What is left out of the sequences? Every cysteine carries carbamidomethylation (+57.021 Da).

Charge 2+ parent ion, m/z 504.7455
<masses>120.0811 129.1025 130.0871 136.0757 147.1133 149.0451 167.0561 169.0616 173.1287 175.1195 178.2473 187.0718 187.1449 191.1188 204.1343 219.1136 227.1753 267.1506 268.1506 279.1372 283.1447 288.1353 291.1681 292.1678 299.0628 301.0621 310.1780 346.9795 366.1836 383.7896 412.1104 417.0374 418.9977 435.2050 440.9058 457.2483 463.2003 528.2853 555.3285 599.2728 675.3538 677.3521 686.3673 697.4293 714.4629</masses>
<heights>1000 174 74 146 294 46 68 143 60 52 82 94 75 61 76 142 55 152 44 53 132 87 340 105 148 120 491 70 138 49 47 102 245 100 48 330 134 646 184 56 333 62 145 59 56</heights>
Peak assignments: y1+ 147.1133 | y2+ 310.1780 | y3+ 457.2483 | y4+ 528.2853 | y5+ 675.3538 | b2+ 187.0718 | y1-H2O+ 129.1025 | y1-NH3+ 130.0871 | y2-H2O+ 292.1678 | b2-H2O+ 169.0616 | b4-H2O+ 463.2003 | int(FA-CO) 191.1188 | int(FA) 219.1136 | int(FFA) 366.1836 | Imm-F 120.0811 | Imm-Y 136.0757
Hits: {"EGFFAFYK": "99%"}
Modifications: none
Chemical formula: C52H65N9O12
Monoisotopic mass: 1007.4753 Da
Error: +1.2 ppm
Intensity explained: 61%
Bond coverage: 6 of 7
Residues the ladder does not order: E1-G2

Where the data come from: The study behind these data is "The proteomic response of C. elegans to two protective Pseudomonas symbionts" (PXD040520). Sample from Caenorhabditis elegans. Cleaved with trypsin. Spectra were recorded on Orbitrap Fusion Lumos using HCD fragmentation.